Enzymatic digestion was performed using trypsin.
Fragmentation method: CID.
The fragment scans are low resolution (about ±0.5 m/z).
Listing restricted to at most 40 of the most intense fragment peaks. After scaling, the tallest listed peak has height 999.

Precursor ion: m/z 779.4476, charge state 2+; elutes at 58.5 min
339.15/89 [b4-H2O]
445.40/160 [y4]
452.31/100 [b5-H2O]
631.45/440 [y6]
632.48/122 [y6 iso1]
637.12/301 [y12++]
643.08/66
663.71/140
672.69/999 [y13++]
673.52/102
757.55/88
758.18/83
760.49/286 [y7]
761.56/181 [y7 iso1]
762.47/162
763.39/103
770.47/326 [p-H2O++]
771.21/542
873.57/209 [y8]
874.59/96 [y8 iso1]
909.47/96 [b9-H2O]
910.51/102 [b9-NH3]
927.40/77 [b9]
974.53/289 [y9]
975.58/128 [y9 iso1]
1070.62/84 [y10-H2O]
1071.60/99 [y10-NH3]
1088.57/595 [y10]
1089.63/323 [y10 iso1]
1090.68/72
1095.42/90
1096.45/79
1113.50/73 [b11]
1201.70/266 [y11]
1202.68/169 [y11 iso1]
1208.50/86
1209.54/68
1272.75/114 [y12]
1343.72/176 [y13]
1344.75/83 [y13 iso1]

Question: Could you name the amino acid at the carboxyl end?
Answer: K, that is, lysine.

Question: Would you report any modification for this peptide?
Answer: No.

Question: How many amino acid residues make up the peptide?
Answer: 15 residues.

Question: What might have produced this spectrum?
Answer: TIAALNTLEGELKGK (confidence 0.99)

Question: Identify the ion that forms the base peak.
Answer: That's y13++ at m/z 672.69, in other words the last 13 residues (AALNTLEGELKGK), charge 2+.